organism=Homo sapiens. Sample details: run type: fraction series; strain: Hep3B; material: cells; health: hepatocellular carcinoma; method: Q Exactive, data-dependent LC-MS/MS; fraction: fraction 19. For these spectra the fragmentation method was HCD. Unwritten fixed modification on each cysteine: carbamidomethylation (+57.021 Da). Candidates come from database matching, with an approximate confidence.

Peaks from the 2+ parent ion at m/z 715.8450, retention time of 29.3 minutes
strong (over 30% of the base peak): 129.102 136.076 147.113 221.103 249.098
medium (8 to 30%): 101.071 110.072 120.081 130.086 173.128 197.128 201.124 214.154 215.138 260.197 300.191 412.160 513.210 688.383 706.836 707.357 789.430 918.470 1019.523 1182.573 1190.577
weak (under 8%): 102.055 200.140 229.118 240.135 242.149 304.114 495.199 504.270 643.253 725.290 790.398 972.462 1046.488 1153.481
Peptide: (pyro)-QHYTETALDEIK 99%
Mods: cyclisation to pyroglutamate on the N-terminus
Molecular formula: C63H95N15O23
Matched intensity: 75%
Bond coverage: 8 of 11
Source protein: SRSF protein kinase 2 (SRPK2, P78362)
Position in protein: 116-127
Species: Homo sapiens
Observed mass: 1429.675 Da
Fragment matches: b2 = 249.098, Y immonium = 136.076, a2 = 221.103, y1-H2O = 129.102, y1 = 147.113, y9 = 1019.523, b3 = 412.160, y10 = 1182.573, p-H2O^2+ = 706.836, y2 = 260.197, y1-NH3 = 130.086, H immonium = 110.072, Q immonium = 101.071, y8 = 918.470, y7 = 789.430, b4 = 513.210, y6 = 688.383, LD-CO internal = 201.124, y4 = 504.270, b6-H2O = 725.290, E immonium = 102.055, b4-H2O = 495.199, b10-H2O = 1153.481, LD internal = 229.118